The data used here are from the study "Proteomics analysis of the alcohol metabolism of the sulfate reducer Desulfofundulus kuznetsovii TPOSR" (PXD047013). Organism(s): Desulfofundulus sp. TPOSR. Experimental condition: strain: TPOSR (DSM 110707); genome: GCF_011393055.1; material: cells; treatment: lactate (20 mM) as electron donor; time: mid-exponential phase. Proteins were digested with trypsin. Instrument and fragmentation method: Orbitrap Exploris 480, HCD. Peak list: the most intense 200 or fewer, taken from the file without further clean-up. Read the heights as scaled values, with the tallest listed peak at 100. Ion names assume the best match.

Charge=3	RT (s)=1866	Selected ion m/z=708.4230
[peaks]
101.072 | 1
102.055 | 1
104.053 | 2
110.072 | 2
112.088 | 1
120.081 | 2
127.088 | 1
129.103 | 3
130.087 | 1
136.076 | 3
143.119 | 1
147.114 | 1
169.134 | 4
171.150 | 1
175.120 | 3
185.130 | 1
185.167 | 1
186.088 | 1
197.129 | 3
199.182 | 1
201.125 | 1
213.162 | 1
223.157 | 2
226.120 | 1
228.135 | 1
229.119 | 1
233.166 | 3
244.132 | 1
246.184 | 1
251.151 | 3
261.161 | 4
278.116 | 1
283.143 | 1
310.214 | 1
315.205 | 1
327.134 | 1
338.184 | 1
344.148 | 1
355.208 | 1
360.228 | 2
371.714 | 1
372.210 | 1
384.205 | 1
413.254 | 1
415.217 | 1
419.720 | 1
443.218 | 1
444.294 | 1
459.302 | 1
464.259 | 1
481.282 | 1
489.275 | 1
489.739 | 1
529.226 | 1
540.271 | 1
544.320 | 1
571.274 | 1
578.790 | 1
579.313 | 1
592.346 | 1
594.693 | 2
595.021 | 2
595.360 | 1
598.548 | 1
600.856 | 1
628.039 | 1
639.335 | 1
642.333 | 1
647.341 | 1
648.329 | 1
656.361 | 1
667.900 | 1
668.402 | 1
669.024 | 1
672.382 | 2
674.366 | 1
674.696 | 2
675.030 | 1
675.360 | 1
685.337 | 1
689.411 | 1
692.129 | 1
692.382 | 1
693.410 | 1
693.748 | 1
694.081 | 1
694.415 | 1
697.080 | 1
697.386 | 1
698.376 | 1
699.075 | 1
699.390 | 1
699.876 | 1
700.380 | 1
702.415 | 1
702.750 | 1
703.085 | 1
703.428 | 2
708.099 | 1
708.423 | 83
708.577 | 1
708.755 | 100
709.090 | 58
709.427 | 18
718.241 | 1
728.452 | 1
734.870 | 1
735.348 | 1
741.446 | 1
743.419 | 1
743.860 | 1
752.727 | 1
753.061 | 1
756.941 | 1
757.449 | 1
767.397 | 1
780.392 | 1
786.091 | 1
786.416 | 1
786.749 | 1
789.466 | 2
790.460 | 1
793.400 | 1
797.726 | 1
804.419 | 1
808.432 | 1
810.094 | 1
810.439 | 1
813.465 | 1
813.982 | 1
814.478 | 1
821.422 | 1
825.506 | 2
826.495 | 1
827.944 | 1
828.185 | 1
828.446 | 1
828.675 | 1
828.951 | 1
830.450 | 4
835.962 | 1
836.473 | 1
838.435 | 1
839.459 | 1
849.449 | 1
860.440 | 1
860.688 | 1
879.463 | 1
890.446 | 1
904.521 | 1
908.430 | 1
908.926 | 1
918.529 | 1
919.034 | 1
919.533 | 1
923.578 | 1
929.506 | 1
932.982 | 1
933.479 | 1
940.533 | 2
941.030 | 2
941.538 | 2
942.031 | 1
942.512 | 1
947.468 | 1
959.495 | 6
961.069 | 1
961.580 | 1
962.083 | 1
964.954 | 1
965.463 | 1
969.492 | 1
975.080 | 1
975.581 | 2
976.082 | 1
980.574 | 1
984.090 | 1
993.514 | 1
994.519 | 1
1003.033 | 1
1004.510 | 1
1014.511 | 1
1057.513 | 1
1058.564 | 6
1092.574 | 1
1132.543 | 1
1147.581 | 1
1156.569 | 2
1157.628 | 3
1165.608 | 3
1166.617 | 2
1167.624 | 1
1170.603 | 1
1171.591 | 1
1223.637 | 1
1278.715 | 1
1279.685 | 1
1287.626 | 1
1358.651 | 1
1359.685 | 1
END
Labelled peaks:
- 175.120: y1 +R
- 789.466: y7
- 600.856: y11(2+)
- 756.941: y14(2+) +QAL
- 594.693: y16(3+) +RI
- 923.578: b8
- 667.900: b12(2+)
- 918.529: b17(2+)
- 975.080: b18(2+) +L
- 940.533: y17-NH3(2+)
- 481.282: b4-NH3
- 199.182: a2
- 702.415: p-H2O(3+)
- 702.750: p-NH3(3+)
- 708.423: p(3+)
- 101.072: Imm-Q
- 112.088: Imm-R-NH3
- 120.081: Imm-F
- 668.402: b12(2+) isotope
- 703.085: p-NH3(3+) isotope
- 708.755: p(3+) isotope
- 709.090: p(3+) 2nd isotope
- 709.427: p(3+) 3rd isotope
- 757.449: y14(2+) isotope
- 919.034: b17(2+) isotope
- 919.533: b17(2+) 2nd isotope
- 941.030: y17-NH3(2+) isotope
- 941.538: y17-NH3(2+) 2nd isotope
- 975.581: b18(2+) isotope
- 976.082: b18(2+) 2nd isotope
Plausible peptides:
* LIDRIQALGPTRPLGSFLR	toss-up
Precursor neutral mass: 2122.247 Da